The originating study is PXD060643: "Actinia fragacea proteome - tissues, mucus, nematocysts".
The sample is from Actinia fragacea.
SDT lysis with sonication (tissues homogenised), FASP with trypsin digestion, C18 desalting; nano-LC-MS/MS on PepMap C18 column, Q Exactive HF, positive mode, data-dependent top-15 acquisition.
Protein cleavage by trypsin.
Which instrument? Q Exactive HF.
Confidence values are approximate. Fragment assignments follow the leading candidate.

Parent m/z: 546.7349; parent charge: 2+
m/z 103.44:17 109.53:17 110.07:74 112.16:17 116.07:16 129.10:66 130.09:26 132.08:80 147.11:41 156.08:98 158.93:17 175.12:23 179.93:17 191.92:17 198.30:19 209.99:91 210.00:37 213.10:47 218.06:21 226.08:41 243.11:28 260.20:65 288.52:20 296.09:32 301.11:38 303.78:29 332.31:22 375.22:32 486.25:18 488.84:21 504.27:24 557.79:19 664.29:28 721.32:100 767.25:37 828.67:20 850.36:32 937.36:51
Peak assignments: y6 at 721.32; y1-H2O at 129.10; y2 at 260.20; b2-NH3 at 226.08; y1 at 147.11; y7 at 850.36; y3 at 375.22; y5 at 664.29; b2 at 243.11; y1-NH3 at 130.09; y4 at 504.27; y4-H2O at 486.25
Candidate sequences:
  NQEGC(cam)EDLK 0.99
Modifications: carbamidomethylation on C5
Elemental formula: C42H69N13O19S
Theoretical neutral mass: 1091.4553 Da
Error: -0.1 ppm
Explained intensity: 36%
Bonds covered: 7 of 8
Protein match: Ribosome-binding protein 1-like (LOC116301044, A0A6P8IH09)
Location: 978-986
Measured neutral mass: 1091.455 Da